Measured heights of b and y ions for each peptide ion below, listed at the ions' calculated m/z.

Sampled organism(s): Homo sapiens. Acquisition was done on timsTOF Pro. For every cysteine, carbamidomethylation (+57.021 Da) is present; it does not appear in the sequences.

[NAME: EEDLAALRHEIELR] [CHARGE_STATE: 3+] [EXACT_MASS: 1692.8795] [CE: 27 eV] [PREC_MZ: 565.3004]
# Peak m/z  norm. int.  Ion
259.092  87  b2
476.770  77  y7^2+
530.330  53  y4
533.312  77  y8^2+
568.830  81  y9^2+
604.349  46  y10^2+
659.372  27  y5
660.891  100  y11^2+
718.404  79  y12^2+
782.926  92  y13^2+
796.431  37  y6
952.532  81  y7
1035.522  48  b9

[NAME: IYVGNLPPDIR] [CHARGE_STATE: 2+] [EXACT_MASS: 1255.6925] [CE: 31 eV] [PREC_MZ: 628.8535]
# Peak m/z  norm. int.  Ion
277.155  9  b2
288.203  21  y2
376.223  10  b3
403.230  14  y3
433.245  5  b4
500.283  6  y4
547.287  6  b5
597.336  100  y5
660.372  22  b6
710.420  7  y6
757.424  7  b7
824.462  12  y7
854.477  8  b8
881.484  47  y8
980.552  32  y9
1082.588  9  b10
1143.616  5  y10

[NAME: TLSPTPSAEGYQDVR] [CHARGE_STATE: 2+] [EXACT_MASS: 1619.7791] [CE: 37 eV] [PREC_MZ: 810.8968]
# Peak m/z  norm. int.  Ion
274.187  38  y2
302.171  100  b3
399.224  31  b4
500.271  21  b5
517.273  57  y4
680.336  30  y5
684.356  13  b7
737.358  56  y6
755.393  29  b8
866.400  4  y7
884.436  48  b9
937.437  40  y8
1104.521  25  b11
1121.522  55  y10
1222.570  37  y11
1319.623  4  y12
1406.655  28  y13

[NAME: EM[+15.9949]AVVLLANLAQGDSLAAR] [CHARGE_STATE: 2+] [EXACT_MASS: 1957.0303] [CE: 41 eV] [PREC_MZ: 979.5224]
# Peak m/z  norm. int.  Ion
348.122  61  b3
447.191  52  b4
546.259  78  b5
632.336  34  y6
659.343  33  b6
689.358  52  y7
772.427  25  b7
817.416  30  y8
843.464  28  b8
888.453  5  y9
957.507  48  b9
1001.537  10  y10
1115.580  100  y11
1186.617  38  y12
1299.702  23  y13

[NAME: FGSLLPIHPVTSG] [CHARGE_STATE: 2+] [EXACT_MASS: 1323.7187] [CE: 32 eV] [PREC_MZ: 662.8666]
# Peak m/z  norm. int.  Ion
264.119  51  y3
292.129  100  b3
405.213  53  b4
460.240  59  y5
518.297  38  b5
597.299  86  y6
615.350  24  b6
807.436  91  y8
865.493  40  b8
920.520  28  y9
1033.604  44  y10
1120.636  46  y11

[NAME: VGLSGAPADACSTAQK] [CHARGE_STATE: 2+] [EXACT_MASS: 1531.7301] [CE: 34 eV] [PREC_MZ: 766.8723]
# Peak m/z  norm. int.  Ion
346.208  22  y3
485.272  99  b6
534.288  50  y5
694.319  65  y6
765.356  32  y7
768.389  100  b9
951.420  66  y9
1048.473  41  y10
1119.510  15  y11
1176.531  31  y12

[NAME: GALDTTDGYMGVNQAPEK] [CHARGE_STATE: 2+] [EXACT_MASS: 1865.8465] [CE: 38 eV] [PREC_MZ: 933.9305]
# Peak m/z  norm. int.  Ion
276.155  73  y2
373.208  63  y3
559.272  100  b6
572.304  69  y5
686.347  61  y6
731.321  84  b8
785.415  32  y7
842.437  76  y8
894.384  77  b9
973.477  33  y9
1025.424  87  b10
1082.446  15  b11
1181.514  88  b12
1423.616  60  b14

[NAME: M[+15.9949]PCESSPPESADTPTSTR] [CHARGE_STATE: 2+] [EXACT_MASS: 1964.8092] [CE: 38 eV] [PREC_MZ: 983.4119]
# Peak m/z  norm. int.  Ion
534.169  50  b4
561.299  100  y5
621.201  51  b5
662.347  28  y6
708.233  34  b6
848.411  74  y8
1258.591  40  y12

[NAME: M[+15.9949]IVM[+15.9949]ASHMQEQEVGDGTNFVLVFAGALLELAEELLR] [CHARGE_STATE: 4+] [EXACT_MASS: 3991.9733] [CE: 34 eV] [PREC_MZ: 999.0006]
# Peak m/z  norm. int.  Ion
288.203  77  y2
360.195  37  b3
401.287  70  y3
507.231  62  b4
530.330  45  y4
578.268  33  b5
599.856  42  y10^2+
659.372  100  y5
724.304  75  b12^2+
730.409  46  y6
772.938  44  y14^2+
773.839  93  b13^2+
802.349  79  b14^2+
843.493  26  y7
859.863  70  b15^2+
879.014  38  y16^2+
888.373  71  b16^2+
972.536  57  y8
995.919  64  b18^2+
1069.453  41  b19^2+
1085.620  63  y9
1118.987  53  b20^2+
1198.704  41  y10
1225.063  56  b22^2+

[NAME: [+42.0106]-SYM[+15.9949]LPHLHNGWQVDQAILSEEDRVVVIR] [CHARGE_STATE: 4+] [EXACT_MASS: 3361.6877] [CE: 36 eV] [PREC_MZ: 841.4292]
# Peak m/z  norm. int.  Ion
440.149  55  b3
486.340  41  y4
601.330  58  y10^2+
604.779  87  b10^2+
657.872  34  y11^2+
697.819  42  b11^2+
714.414  100  y12^2+
749.933  82  y13^2+
761.848  43  b12^2+
787.344  51  b6
811.383  73  b13^2+
813.962  63  y14^2+
871.476  64  y15^2+
921.010  73  y16^2+
932.925  40  b15^2+
1151.530  45  b9

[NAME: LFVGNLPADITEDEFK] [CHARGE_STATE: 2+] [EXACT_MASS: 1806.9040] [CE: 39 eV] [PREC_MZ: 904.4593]
# Peak m/z  norm. int.  Ion
261.160  68  b2
417.250  63  b4
644.377  74  b6
768.341  85  y6
1067.489  100  y9
1164.542  49  y10
1391.669  96  y12

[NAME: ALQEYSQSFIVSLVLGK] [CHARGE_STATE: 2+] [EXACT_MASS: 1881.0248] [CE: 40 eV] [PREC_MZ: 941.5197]
# Peak m/z  norm. int.  Ion
204.134  33  y2
313.187  63  b3
442.230  100  b4
605.293  58  b5
616.403  48  y6
715.471  45  y7
820.384  21  b7
828.555  33  y8
907.416  63  b8
1190.714  54  y11